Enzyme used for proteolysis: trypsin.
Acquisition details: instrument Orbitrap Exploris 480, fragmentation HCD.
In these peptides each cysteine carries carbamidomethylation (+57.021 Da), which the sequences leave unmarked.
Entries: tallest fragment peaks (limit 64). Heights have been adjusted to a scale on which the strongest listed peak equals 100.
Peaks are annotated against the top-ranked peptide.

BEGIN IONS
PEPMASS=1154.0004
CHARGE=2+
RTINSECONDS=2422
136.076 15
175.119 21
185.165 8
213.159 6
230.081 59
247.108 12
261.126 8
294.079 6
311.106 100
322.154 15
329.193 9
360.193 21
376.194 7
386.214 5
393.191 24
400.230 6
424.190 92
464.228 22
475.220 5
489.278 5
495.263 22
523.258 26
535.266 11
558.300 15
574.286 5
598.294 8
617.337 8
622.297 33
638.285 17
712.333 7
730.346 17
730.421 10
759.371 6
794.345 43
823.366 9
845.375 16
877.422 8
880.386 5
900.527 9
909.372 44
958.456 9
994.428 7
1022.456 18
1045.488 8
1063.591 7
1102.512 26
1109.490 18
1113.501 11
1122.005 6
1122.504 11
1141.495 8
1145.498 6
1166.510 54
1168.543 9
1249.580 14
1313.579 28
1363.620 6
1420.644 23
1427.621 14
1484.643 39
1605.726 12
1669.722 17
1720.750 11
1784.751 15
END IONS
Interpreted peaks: y1 +R 175.12, y2 +M[+15.9949] 322.15, y3 +A 393.19, y4 +A 464.23, y5 +A 535.27, y6 +S 622.30, y8 +GD 794.35, y9 +D 909.37, y10 +I 1022.46, y11 +S 1109.49, y12 +G 1166.51, y13 +F 1313.58, y14 +N 1427.62, y15 +G 1484.64, y17 +GQ 1669.72, y18 +D 1784.75, b2 +YM[+15.9949] 311.11, b3 +L 424.19, b4 +V 523.26, b5 +D 638.29, b7 +GQ 823.37, b8 +G 880.39, b9 +N 994.43, b10 +F 1141.50, y3-CH4SO 329.19, y4-CH4SO 400.23, y6-CH4SO 558.30, y8-CH4SO 730.35, y9-CH4SO 845.38, y10-CH4SO 958.46, y11-CH4SO 1045.49, y12-CH4SO 1102.51, y13-CH4SO 1249.58, y14-CH4SO 1363.62, y15-CH4SO 1420.64, y17-CH4SO 1605.73, y18-CH4SO 1720.75, b2-CH4SO 247.11, b3-CH4SO 360.19, b5-CH4SO 574.29, b7-CH4SO 759.37, a4 495.26, a10 1113.50, prec-CH4SO++ 1122.01, prec-NH3++ 1145.50, internal LV-CO 185.17, internal LV 213.16, internal M[+15.9949]L 261.13, internal M[+15.9949]LVD 475.22, imm(Y) 136.08, prec-CH4SO++ 13C 1122.50
Assignment: YM[+15.9949]LVDGQGNFGSIDGDSAAAM[+15.9949]R
Chance of being right: 99%
Mods: oxidation on M2 and oxidation on M21
Formula: C95H147N27O36S2
Theoretical neutral mass: 2305.9943 Da
Error: -3.5 ppm
Intensity explained: 87%
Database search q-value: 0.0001
Observed mass: 2305.986 Da
Stretches of unproven order: Y1-M2, G6-Q7, G15-D16